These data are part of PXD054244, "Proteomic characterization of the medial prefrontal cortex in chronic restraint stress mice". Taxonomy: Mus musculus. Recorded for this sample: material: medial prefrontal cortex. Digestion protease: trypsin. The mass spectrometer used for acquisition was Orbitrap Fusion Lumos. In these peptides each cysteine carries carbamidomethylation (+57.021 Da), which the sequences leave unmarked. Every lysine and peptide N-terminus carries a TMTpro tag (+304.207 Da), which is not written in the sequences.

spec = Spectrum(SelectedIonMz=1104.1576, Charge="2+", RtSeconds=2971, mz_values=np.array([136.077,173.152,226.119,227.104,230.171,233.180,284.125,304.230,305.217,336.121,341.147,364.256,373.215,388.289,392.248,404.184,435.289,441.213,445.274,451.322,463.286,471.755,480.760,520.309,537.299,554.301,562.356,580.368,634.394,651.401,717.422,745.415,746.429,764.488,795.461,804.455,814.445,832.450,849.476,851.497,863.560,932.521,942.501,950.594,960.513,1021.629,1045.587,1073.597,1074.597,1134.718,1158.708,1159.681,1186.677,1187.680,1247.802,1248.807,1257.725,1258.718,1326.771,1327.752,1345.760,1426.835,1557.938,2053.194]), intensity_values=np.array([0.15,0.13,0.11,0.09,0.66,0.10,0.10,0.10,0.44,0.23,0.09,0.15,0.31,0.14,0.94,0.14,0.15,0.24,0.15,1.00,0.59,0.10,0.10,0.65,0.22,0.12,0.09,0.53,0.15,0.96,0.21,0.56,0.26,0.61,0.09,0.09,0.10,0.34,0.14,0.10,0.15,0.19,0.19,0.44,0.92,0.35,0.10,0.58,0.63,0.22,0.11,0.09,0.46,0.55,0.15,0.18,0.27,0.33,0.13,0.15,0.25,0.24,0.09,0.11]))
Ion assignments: 451.322: y1 | 651.401: y3 | 392.248: b1 | 960.513: b7 | 520.309: b3 | 1074.597: b8 iso1 | 764.488: y4 | 463.286: b2 | 1073.597: b8 | 745.415: b5 | 1187.680: b9 iso1 | 580.368: y2 | 1186.677: b9 | 305.217: intact tag | 950.594: y6 | 1021.629: y7 | 832.450: b6 | 1258.718: b10 iso1 | 1257.725: b10 | 441.213: int PQSQ | 1134.718: y8 | 717.422: a5 | 932.521: a7 | 942.501: b7-18 | 1248.807: y9 iso1 | 863.560: y5 | 1327.752: b11-17 | 445.274: b2-18 | 1247.802: y9 | 435.289: a2 | 364.256: a1 | 226.119: int PQ | 814.445: b6-18 | 804.455: a6 | 562.356: y2-18
Match: SAGPQSQLLASVIAEK
Estimated confidence: secure
Elemental formula: C85[13C]14H169N21[15N]4O30
Theoretical neutral mass: 2206.2818 Da
Mass error: +8.5 ppm
Matched intensity: 75%
Bond coverage: 14 of 15
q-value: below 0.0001
Protein's organism: Mus musculus